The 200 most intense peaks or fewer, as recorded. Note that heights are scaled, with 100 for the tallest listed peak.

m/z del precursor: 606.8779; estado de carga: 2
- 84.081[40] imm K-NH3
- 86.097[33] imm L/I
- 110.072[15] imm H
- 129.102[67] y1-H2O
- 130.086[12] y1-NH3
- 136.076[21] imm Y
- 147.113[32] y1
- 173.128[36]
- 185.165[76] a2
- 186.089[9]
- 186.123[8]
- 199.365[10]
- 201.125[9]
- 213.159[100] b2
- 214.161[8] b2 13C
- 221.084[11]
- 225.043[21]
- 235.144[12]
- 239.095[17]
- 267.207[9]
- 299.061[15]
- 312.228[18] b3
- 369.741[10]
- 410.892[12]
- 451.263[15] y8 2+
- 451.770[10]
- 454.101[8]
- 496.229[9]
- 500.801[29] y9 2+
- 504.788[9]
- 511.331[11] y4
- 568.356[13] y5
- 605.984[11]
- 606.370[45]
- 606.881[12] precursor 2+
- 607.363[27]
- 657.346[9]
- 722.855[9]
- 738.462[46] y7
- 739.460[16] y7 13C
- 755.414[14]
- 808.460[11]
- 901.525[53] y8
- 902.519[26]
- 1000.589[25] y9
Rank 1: VLVYGLGHKVK - near certain
Precursor mass error: +1.8 ppm; Share of listed intensity explained: 64%; Bonds covered: 6 of 10; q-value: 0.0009; Neutral mass: 1211.741 Da; Order not shown by the fragments: V1-L2, G5-L6, H8-V10

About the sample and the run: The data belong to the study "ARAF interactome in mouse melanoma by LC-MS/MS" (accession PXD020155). Origin (species): Mus musculus. Sample details: strain: NRAS-mutated mouse melanoma cells; material: cultured melanoma cells; medium: HAM F-12 with 10% fetal bovine serum; extract: anti-ARAF immunoprecipitation, on-bead tryptic digest. Protease: trypsin. Fragmentation was carried out by HCD, with Q Exactive HF-X as the instrument.